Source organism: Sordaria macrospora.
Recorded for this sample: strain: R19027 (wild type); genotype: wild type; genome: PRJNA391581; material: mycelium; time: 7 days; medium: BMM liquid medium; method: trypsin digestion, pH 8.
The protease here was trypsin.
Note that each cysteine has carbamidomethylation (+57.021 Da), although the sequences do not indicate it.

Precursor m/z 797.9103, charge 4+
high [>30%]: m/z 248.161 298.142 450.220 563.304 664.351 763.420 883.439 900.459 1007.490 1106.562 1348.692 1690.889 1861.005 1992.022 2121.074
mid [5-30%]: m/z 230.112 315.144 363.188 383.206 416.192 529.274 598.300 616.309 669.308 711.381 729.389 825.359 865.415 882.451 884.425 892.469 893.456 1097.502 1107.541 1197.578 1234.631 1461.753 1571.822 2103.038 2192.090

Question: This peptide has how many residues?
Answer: Residue count: 29.

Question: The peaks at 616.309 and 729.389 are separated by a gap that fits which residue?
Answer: Delta = 113.080; match: leucine or isoleucine (L/I) (residue mass 113.084).

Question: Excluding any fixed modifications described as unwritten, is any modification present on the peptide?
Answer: None to report.

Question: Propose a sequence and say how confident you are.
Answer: LTWQSIGNPAEMGITQLNKVDEVTISDTK, 99%

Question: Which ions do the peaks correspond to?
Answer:
  248.161 y_2
  363.188 y_3
  450.220 y_4
  563.304 y_5
  664.351 y_6
  763.420 y_7
  892.469 y_8
  1007.490 y_9
  1106.562 y_10
  1348.692 y_12
  1690.889 y_15
  1861.005 y_17
  1992.022 y_18
  2121.074 y_19
  2192.090 y_20
  529.274 b_4
  616.309 b_5
  729.389 b_6
  900.459 b_8
  1197.578 b_11
  1571.822 y_14-H2O
  2103.038 y_19-H2O
  383.206 b_3-H2O
  598.300 b_5-H2O
  711.381 b_6-H2O
  882.451 b_8-H2O
  883.439 b_8-NH3
  230.112 TQ internal
  298.142 PAE internal
  315.144 WQ internal
  416.192 TWQ internal

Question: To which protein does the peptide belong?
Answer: Uncharacterized protein (SMACR_05542, A0A8S9A1P9), residues 120 to 148.

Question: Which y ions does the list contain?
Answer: y2, y3, y4, y5, y6, y7, y8, y9, y10, y12, y15, y17, y18, y19 and y20.